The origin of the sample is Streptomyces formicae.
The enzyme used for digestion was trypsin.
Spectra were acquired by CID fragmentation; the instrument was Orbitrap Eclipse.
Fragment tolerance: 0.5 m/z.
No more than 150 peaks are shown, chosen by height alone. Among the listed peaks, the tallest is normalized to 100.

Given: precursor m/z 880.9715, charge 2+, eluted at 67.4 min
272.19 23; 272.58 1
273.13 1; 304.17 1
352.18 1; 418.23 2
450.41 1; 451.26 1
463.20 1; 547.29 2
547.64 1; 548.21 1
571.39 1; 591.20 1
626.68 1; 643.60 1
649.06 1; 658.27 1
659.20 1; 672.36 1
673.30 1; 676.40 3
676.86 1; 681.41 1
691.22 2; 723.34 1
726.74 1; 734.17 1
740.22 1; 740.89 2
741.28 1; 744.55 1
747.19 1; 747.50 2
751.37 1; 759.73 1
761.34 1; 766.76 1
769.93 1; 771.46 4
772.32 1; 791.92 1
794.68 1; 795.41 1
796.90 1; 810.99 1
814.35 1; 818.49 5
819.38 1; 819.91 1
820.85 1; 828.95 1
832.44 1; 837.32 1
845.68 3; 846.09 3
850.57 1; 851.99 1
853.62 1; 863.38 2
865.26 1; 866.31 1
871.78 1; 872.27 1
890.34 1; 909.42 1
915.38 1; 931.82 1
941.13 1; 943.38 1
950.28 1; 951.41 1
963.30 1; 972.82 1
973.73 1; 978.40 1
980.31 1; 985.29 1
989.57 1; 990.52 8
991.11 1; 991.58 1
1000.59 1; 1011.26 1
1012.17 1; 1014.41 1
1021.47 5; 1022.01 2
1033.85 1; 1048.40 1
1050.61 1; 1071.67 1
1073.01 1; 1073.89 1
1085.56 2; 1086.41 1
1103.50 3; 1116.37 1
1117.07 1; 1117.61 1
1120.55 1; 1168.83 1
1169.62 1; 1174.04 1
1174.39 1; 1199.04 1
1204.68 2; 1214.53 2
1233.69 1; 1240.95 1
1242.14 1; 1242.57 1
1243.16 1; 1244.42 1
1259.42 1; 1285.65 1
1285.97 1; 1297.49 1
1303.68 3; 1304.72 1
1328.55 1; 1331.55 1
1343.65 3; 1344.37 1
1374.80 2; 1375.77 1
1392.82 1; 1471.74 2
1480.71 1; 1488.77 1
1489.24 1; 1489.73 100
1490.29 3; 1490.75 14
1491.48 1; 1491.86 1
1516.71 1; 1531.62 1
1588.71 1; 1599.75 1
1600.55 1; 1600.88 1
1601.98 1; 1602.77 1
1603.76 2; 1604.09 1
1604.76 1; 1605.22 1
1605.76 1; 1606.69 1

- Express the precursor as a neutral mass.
  The m/z less the proton mass (1.00728), all multiplied by 2, is 1759.928 Da.

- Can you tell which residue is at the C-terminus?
  It is arginine (R).

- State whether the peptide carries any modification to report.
  Yes. Modification list: a TMTpro tag on the N-terminus.

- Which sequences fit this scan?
  (+304.21)-LEEAAGDLTVADPR
Match confidence: 0.99

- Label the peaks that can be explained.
  m/z 272.19: y(2)+
m/z 676.40: b(3)+
m/z 771.46: y(7)+
m/z 772.32: y(7)+ M+1
m/z 818.49: b(5)+
m/z 819.38: b(5)+ M+1
m/z 990.52: b(7)+
m/z 1103.50: b(8)+
m/z 1303.68: b(10)+
m/z 1304.72: b(10)+ M+1
m/z 1343.65: y(13)+
m/z 1374.80: b(11)+
m/z 1375.77: b(11)+ M+1
m/z 1489.73: b(12)+

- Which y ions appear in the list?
  y2, y7 and y13.